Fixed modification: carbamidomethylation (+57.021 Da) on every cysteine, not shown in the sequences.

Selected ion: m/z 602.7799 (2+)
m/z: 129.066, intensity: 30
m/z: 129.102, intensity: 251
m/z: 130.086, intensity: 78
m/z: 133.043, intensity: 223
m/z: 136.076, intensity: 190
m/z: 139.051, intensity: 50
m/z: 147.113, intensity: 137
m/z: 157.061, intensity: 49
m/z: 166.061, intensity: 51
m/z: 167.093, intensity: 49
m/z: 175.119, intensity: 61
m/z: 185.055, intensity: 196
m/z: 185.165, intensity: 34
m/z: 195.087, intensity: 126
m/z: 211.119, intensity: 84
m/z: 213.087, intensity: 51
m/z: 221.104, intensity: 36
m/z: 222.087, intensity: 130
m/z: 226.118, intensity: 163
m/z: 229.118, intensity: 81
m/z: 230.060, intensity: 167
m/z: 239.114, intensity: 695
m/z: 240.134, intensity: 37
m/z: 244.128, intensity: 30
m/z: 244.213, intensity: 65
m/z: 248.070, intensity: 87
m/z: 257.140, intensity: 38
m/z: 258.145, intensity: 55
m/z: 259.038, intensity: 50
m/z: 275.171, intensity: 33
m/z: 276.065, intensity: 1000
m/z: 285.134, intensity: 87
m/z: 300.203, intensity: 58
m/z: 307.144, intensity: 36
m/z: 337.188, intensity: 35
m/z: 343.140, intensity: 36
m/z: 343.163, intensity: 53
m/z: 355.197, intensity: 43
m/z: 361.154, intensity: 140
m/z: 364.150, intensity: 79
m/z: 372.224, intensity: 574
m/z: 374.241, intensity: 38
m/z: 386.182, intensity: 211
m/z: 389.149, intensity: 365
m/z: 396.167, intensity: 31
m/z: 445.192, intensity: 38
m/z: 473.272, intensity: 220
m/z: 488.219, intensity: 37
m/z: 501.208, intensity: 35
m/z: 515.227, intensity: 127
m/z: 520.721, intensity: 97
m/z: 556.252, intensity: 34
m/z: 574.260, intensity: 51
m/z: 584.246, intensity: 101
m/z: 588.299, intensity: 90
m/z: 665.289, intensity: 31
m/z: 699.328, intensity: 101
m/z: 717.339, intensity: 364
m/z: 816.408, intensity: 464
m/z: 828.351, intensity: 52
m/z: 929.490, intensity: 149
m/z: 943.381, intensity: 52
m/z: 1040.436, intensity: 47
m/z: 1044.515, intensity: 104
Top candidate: CDIVEDTPQK
Confidence: 99%
Modified residues: only the fixed ones; Calculated monoisotopic mass: 1203.5442 Da; Backbone bonds with an ion: 9 of 9; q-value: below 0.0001; From protein: Rho GTPase activating protein, putative (EHI_187110, C4LVS8); Taxon: Entamoeba histolytica; Neutral mass: 1203.545 Da; Order not shown by the fragments: none
Annotation: y1-H2O 129.102 | y1-NH3 130.086 | a1 133.043 | y1 147.113 | int(PQ) 226.118 | int(DI) 229.118 | a2 248.070 | y2-NH3 258.145 | y2 275.171 | b2 276.065 | y3-NH3 355.197 | a3 361.154 | y3 372.224 | b3 389.149 | int(VEDT) 445.192 | y4 473.272 | b4 488.219 | y5 588.299 | y6-H2O 699.328 | y6 717.339 | y7 816.408 | y8 929.490 | b9-H2O 1040.436 | y9 1044.515

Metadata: The sample under study is from Entamoeba histolytica HM-1:IMSS. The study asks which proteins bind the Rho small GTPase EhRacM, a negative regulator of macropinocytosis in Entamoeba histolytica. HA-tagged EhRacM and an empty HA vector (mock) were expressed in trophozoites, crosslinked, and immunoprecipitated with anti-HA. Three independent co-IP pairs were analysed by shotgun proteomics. Conditions of this sample: strain: HM-1:IMSS; material: trophozoites; genotype: HA-EhRacM overexpression; treatment: DSP crosslinking; medium: BIS medium; extract: anti-HA co-immunoprecipitation eluate. The protease here was trypsin. Instrument used: Orbitrap Fusion Lumos.